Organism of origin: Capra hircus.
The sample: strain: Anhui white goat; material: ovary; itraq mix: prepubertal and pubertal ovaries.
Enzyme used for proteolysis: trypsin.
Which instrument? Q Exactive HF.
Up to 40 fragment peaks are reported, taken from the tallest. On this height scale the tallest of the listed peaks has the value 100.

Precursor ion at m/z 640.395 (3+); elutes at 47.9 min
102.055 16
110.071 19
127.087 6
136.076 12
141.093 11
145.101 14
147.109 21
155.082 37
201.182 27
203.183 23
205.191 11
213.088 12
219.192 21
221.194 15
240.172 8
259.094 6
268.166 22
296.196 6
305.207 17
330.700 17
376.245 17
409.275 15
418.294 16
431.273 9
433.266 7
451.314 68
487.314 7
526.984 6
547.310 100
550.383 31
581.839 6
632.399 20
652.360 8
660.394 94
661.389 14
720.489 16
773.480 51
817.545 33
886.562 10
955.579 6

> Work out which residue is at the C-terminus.
Lysine (K).

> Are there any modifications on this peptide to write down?
Yes. Modification(s): an iTRAQ 8-plex tag on the N-terminus and an iTRAQ 8-plex tag on K13.

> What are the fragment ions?
102.055 is imm(E); 127.087 is PG-CO internal; 155.082 is PG internal; 268.166 is PGL internal; 376.245 is b1; 409.275 is y5 2+; 433.266 is b2; 451.314 is y1; 547.310 is b3; 550.383 is y2; 632.399 is a4; 660.394 is b4; 720.489 is y4; 773.480 is b5; 817.545 is y5; 886.562 is b6; 955.579 is b7-H2O

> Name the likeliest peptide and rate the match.
1. [+304.2054]-AGNILLSEPGLVK[+304.2054], 99%

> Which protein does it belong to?
Serine/threonine-protein kinase TAO2 (TAOK2, A0A452EQG5), residues 154 to 166; the same sequence is also encoded elsewhere (other genes: 4).

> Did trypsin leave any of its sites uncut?
Missed sites: 0.

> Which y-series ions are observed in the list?
y1, y2, y4 and y5.

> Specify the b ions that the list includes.
b1, b2, b3, b4, b5 and b6.